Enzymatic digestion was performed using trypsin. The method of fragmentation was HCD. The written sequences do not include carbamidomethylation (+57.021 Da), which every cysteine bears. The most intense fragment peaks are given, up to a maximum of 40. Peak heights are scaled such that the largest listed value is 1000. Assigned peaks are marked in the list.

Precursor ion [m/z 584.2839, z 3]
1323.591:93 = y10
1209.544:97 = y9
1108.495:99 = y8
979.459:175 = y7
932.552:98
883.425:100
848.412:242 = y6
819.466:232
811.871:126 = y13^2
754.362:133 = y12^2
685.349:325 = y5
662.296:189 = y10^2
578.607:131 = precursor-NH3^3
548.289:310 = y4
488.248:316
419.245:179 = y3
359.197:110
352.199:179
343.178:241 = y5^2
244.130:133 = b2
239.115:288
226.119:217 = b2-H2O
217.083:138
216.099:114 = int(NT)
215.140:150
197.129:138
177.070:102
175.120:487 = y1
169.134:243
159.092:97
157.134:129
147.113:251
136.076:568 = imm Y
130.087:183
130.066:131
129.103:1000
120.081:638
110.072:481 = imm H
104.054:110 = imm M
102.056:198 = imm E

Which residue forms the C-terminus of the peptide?
R (arginine).

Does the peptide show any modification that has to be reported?
Yes, the peptide bears deamidation on N2.

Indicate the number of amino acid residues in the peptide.
Residue count: 14.

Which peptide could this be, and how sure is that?
KN(deam)AINTEMYHEIMR (99%)

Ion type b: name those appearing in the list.
b2.

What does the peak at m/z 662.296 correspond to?
The ion y10^2 gives the peak at m/z 662.296; it corresponds to the last 10 residues (NTEMYHEIMR), charge 2+.

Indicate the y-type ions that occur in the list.
y1, y3, y4, y5, y6, y7, y8, y9, y10, y12 and y13.